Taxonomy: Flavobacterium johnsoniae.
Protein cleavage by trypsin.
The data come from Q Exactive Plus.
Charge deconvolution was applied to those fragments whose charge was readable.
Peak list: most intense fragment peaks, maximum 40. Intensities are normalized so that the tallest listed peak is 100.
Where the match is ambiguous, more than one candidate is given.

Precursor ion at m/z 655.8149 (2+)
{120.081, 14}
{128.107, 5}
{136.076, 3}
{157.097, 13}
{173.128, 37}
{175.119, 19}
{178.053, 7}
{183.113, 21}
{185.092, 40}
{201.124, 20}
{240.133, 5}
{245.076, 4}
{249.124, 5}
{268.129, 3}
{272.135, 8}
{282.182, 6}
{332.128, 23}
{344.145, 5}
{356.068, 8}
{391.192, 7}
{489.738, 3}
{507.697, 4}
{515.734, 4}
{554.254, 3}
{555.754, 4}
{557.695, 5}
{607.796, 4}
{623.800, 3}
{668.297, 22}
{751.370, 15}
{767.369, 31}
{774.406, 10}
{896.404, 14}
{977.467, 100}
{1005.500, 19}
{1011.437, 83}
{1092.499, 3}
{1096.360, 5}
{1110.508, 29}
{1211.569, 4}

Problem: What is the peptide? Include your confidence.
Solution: {"VTVN[+0.9840]EVNYTDR": "99%"}

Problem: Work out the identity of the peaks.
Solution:
136.076: immonium Y
173.128: a2
175.119: y1
183.113: b2-H2O
201.124: b2
245.076: int N[+0.9840]E
272.135: y2-H2O
282.182: b3-H2O
344.145: int VN[+0.9840]E
391.192: y3
554.254: y4
555.754: y9++
668.297: y5
767.369: y6
896.404: y7
1011.437: y8
1092.499: y9-H2O
1110.508: y9
1211.569: y10

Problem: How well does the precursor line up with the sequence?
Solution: Using the theoretical m/z of 655.8148, one obtains an error of +0.2 ppm.

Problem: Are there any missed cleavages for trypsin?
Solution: There are none.

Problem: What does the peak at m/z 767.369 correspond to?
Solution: The signal at m/z 767.369 is annotated y6: the last 6 residues (VNYTDR), charge 1+.